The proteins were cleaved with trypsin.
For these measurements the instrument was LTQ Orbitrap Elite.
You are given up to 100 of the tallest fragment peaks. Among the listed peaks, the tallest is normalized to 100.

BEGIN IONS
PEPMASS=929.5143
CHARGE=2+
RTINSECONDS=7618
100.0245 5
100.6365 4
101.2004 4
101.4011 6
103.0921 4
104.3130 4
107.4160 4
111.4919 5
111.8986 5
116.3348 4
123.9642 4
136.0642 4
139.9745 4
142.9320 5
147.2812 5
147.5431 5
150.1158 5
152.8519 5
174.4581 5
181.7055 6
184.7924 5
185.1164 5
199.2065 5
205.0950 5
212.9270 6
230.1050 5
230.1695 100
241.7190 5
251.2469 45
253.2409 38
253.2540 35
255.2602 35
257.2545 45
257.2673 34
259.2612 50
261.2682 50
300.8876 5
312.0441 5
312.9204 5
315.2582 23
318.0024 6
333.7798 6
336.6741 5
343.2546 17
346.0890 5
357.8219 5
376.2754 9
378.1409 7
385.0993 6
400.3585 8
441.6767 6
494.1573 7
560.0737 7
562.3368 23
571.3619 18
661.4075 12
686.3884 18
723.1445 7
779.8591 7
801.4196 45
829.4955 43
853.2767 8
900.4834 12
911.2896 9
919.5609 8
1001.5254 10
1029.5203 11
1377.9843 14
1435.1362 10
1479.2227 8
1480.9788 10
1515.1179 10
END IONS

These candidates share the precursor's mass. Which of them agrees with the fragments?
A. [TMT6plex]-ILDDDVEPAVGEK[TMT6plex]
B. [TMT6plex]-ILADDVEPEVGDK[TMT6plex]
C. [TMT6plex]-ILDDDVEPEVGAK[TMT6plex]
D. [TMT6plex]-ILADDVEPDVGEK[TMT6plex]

Chosen: A ([TMT6plex]-ILDDDVEPAVGEK[TMT6plex]).

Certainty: 99%
Fragment assignments: {"intact tag": 230.1695, "a1": 315.2582, "b1": 343.2546, "int(DDD)": 346.0890, "y1": 376.2754, "y3": 562.3368, "b3": 571.3619, "y4": 661.4075, "b4": 686.3884, "b5": 801.4196, "y6": 829.4955, "b6": 900.4834, "a7": 1001.5254, "b7": 1029.5203}